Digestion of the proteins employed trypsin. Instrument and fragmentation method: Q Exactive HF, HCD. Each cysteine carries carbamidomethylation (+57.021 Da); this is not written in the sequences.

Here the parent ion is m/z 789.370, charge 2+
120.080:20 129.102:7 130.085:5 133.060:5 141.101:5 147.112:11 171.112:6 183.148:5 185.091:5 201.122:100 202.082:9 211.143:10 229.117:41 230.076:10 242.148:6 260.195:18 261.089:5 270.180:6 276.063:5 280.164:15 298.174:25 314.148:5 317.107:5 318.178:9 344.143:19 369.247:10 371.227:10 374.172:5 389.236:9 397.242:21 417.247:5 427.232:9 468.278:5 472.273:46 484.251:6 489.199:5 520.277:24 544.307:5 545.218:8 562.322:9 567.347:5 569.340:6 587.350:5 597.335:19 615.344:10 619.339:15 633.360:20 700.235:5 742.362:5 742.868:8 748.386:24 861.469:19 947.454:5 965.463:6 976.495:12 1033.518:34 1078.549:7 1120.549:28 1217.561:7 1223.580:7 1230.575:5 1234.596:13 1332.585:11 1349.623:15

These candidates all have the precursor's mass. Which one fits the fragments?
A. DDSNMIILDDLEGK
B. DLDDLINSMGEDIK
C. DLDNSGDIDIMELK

Answer: C

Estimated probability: 99%
Peak identities: {"a2": 201.122, "b2": 229.117, "y9": 1033.518, "y10": 1120.549, "y6": 748.386, "y4": 520.277, "y5": 633.360, "b3": 344.143, "y7": 861.469, "y2": 260.195, "y12": 1349.623, "y11": 1234.596, "y8": 976.495, "y1": 147.112, "y12-NH3": 1332.585, "y3-H2O": 371.227, "y5-H2O": 615.344, "int DN": 230.076, "int NS": 202.082, "y3": 389.236, "b5": 545.218, "y11-NH3": 1217.561, "y1-H2O": 129.102, "int ME": 261.089, "y1-NH3": 130.085, "int DIME": 489.199, "int DNS": 317.107, "b7-NH3": 700.235, "int IME": 374.172}